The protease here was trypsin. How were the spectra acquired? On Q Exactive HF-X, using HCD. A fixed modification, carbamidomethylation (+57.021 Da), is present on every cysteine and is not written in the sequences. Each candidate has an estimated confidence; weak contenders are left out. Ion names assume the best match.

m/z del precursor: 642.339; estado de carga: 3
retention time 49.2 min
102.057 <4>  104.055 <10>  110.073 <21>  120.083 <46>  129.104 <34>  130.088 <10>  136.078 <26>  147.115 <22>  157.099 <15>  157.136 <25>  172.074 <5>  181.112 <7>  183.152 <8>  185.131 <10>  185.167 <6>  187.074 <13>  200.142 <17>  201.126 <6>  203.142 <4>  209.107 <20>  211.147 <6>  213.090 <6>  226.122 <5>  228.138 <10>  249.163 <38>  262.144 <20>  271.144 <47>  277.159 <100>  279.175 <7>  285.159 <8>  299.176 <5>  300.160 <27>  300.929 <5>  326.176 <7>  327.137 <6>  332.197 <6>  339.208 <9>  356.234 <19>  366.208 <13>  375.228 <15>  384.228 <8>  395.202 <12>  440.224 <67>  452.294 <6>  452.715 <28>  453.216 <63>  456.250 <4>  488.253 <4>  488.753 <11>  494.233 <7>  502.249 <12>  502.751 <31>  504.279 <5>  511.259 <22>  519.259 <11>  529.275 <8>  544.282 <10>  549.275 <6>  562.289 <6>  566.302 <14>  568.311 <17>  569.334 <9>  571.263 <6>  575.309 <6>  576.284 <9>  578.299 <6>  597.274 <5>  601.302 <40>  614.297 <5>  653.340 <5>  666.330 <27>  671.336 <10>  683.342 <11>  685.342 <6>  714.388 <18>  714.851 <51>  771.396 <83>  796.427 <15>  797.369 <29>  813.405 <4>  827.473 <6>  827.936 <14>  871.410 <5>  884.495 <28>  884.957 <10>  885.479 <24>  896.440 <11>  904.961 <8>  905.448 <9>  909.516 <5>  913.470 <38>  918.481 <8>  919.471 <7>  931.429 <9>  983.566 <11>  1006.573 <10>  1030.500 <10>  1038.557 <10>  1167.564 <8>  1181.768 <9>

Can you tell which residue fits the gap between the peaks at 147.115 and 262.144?
The difference is 115.029, which corresponds to aspartate (D), residue mass 115.027.

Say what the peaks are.
ion	m/z
y1 +K	147.115
y2 +D	262.144
y3 +L	375.228
y4 +E	504.279
y5 +A	575.309
y9 2+	578.299
y11 2+ +AD	671.336
y12 2+ +S	714.851
y13 2+ +L	771.396
y14 2+ +I	827.936
y15 2+ +N	884.957
y16 2+ +G	913.470
b2 +VG	157.099
b3 +N	271.144
b4 +I	384.228
y1-NH3	130.088
y16-NH3 2+	904.961
a2	129.104
a4	356.234
GNI internal	285.159
imm(E)	102.057
imm(F)	120.083
imm(Y)	136.078

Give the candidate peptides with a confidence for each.
VGNILSADRFYNAELDK
P(correct): 0.99
Probably mixed in: AIADMKDGEVVMFENTR (3+), giving b2 185.131, y4 519.259, y5 666.330, y6 797.369, y7 896.440, b9 931.429, b10 1030.500